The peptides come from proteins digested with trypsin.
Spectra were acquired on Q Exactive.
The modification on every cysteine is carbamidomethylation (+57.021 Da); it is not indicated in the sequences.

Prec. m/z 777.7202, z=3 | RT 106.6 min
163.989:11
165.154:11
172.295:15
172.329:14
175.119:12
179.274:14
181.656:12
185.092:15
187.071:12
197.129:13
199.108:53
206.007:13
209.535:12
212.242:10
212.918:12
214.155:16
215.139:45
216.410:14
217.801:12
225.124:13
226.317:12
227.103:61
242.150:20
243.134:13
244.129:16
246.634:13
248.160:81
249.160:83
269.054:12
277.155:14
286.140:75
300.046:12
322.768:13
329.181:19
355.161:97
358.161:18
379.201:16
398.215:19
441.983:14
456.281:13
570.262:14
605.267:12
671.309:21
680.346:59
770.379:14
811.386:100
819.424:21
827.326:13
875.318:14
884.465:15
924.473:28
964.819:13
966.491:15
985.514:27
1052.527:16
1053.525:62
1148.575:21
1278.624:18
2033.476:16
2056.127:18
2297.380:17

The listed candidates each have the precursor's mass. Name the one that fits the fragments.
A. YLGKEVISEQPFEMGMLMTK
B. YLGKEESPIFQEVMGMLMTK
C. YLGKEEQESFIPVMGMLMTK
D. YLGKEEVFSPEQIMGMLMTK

D

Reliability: confident, 99%
Assigned peaks:
- 811.386: y7
- 355.161: int(PEQ)
- 249.160: a2
- 248.160: y2
- 1053.525: b9
- 680.346: y6
- 924.473: y8
- 819.424: b7
- 1278.624: y11
- 358.161: int(EEV)
- 379.201: y3
- 1052.527: y9
- 966.491: b8
- 277.155: b2